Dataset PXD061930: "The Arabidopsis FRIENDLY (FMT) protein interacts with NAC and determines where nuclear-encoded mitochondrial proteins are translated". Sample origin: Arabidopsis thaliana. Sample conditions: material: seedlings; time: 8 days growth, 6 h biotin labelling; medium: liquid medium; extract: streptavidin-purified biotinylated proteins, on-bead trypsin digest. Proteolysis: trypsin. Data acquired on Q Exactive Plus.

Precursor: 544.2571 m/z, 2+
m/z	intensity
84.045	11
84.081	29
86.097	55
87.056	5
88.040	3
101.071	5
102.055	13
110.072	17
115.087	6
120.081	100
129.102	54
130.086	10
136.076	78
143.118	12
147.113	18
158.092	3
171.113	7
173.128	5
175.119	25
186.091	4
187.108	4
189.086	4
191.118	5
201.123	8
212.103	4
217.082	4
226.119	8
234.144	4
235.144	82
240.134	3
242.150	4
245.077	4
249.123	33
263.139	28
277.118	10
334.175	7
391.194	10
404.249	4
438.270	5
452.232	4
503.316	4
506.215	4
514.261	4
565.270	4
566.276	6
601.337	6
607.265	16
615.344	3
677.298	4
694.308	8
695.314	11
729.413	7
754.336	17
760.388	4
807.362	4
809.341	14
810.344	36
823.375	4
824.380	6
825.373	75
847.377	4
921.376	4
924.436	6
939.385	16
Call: YVAFTDSER
Confidence: confident
Mods: none; Monoisotopic mass: 1086.4982 Da; Share of listed intensity explained: 56%; Bond coverage: 7 of 8; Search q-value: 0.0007; Neutral mass: 1086.500 Da; Stretches of unproven order: S7-E8
Assignments: 84.05 Imm-E-H2O | 88.04 Imm-D | 102.06 Imm-E | 120.08 Imm-F | 136.08 Imm-Y | 143.12 int(VA-CO) | 158.09 y1-NH3+ | 171.11 int(VA) | 175.12 y1+ | 189.09 int(TD-CO) | 217.08 int(TD) | 235.14 a2+ | 249.12 int(FT) | 263.14 b2+ | 334.18 b3+ | 391.19 y3+ | 506.22 y4+ | 607.27 y5+ | 754.34 y6+ | 807.36 y7-H2O+ | 825.37 y7+ | 924.44 y8+